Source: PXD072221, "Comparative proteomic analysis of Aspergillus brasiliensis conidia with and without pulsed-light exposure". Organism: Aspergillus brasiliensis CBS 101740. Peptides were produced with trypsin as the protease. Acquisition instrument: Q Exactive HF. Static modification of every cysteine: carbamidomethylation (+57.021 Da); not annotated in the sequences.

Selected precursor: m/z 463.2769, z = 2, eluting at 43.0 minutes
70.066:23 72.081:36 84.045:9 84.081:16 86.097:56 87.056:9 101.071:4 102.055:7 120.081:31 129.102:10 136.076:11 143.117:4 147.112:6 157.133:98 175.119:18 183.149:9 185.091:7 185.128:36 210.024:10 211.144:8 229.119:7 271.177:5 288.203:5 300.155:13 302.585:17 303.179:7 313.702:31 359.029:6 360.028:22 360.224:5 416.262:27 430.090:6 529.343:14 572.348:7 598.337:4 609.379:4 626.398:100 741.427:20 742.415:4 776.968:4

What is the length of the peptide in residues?
Residue count: 8.

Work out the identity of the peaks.
| m/z | ion |
|---|---|
| 175.119 | y1 +R |
| 303.179 | y2 +Q |
| 416.262 | y3 +L |
| 529.343 | y4 +L |
| 626.398 | y5 +P |
| 313.702 | y5++ |
| 741.427 | y6 +D |
| 185.128 | b2 +AL |
| 300.155 | b3 +D |
| 609.379 | y5-NH3 |
| 157.133 | a2 |
| 183.149 | PL-CO internal |
| 211.144 | PL internal |
| 229.119 | LD internal |
| 70.066 | imm. P |
| 84.045 | imm. Q-NH3 |
| 86.097 | imm. L/I |
| 101.071 | imm. Q |

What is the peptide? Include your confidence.
#1 ALDPLLQR: confident

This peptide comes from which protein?
glutamate--tRNA ligase (ASPBRDRAFT_157151, A0A1L9UCD9), residues 106 to 113.